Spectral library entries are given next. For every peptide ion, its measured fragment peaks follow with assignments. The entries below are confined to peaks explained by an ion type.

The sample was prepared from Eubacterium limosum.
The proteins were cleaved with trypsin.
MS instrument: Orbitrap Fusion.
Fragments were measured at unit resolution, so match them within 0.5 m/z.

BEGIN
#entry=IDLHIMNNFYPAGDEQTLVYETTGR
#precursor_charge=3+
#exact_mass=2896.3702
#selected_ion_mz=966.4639
#M/Z|rel_int|label
819.2|1.00|y15(2+)
1261.7|0.59|b10
1086.8|0.44|b19(2+)
825.5|0.43|y7
726.4|0.41|y6
1262.7|0.24|b10 13C
1037.2|0.23|b18(2+)
900.7|0.22|y16(2+)
1098.7|0.16|b9
1636.8|0.15|y15
938.5|0.15|y8
930.2|0.12|b16(2+)
1039.6|0.12|y9
1232.8|0.11|b21(2+)
727.4|0.11|y6 13C
563.4|0.10|y5
939.6|0.10|y8 13C
826.6|0.09|y7 13C
1637.9|0.09|y15 13C
434.3|0.08|y4
1333.9|0.07|b23(2+)
951.5|0.06|b8
866.1|0.06|b15(2+)
1099.7|0.06|b9 13C
1040.6|0.06|y9 13C
END
How sure: 99%

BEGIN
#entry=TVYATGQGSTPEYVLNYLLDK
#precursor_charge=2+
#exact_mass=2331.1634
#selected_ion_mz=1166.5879
#M/Z|rel_int|label
1366.8|1.00|y11
948.5|0.34|b10-H2O
1066.5|0.28|y19(2+)
1367.9|0.28|y11 13C
1467.8|0.24|y12
1611.9|0.21|y14
966.5|0.19|b10
1554.8|0.16|y13
1468.9|0.13|y12 13C
878.7|0.11|y7
1796.9|0.11|y16
1269.6|0.10|y10
765.4|0.10|y6
1270.7|0.09|y10 13C
1612.9|0.08|y14 13C
1797.9|0.07|y16 13C
760.4|0.07|b8-H2O
1897.9|0.06|y17
778.5|0.06|b8
END
How sure: 99%